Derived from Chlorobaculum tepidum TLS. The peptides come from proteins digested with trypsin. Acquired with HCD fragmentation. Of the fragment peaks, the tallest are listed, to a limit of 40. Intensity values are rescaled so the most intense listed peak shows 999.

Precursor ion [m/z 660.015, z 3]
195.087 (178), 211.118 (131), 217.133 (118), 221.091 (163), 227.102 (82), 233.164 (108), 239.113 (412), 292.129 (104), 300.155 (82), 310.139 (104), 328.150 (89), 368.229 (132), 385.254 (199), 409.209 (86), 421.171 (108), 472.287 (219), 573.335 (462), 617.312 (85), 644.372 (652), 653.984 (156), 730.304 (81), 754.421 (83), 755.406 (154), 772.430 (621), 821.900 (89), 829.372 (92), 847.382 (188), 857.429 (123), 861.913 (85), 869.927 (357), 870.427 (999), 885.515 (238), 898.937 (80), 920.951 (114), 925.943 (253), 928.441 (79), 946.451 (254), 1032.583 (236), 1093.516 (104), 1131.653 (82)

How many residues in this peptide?
The peptide is 18 residues long.

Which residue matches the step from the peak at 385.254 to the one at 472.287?
Delta = 87.033; match: serine (S) (residue mass 87.032).

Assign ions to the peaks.
385.254: y3 +PLR, 472.287: y4 +S, 573.335: y5 +T, 644.372: y6 +A, 772.430: y7 +Q, 885.515: y8 +L, 1032.583: y9 +F, 1131.653: y10 +V, 221.091: b2 +YG, 292.129: b3 +A, 421.171: b4 +E, 847.382: b8, 946.451: b9 +V, 1093.516: b10 +F, 368.229: y3-NH3, 754.421: y7-H2O, 755.406: y7-NH3, 730.304: b7-H2O, 829.372: b8-H2O, 928.441: b9-H2O, 227.102: EP internal, 310.139: PET-H2O internal, 328.150: PET internal

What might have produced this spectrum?
* YGAEPETVVFLQATSPLR [0.99]